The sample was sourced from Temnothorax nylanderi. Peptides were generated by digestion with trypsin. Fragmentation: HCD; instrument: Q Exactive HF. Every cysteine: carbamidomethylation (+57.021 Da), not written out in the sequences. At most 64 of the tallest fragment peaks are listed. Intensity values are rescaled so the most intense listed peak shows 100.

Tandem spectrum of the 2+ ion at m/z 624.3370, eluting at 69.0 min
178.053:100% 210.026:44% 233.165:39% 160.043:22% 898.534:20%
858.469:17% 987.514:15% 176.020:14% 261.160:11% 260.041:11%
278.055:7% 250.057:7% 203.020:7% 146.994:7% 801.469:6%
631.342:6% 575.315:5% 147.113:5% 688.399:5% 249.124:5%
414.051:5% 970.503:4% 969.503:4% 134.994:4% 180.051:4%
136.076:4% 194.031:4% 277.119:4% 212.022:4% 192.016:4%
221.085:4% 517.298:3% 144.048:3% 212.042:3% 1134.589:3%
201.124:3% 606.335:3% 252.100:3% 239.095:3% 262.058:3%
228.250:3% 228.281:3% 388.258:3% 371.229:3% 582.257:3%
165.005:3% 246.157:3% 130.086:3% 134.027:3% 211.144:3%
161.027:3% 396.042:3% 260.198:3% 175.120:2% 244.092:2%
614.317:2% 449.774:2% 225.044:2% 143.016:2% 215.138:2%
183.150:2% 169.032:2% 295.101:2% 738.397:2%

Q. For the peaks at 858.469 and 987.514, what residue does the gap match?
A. The gap comes to 129.045. The residue that fits is glutamate (E), residue mass 129.043.

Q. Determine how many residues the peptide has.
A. 11 residues long.

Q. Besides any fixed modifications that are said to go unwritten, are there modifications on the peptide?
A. Nope.

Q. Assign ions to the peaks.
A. 147.113 y1; 260.198 y2; 388.258 y3; 517.298 y4; 631.342 y5; 858.469 y8; 987.514 y9; 1134.589 y10; 261.160 b2; 130.086 y1-NH3; 371.229 y3-NH3; 614.317 y5-NH3; 969.503 y9-H2O; 233.165 a2; 244.092 EGG internal; 970.503 y9-H2O isotope

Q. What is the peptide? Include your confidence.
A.
- LFEGGLNEQLK, very strong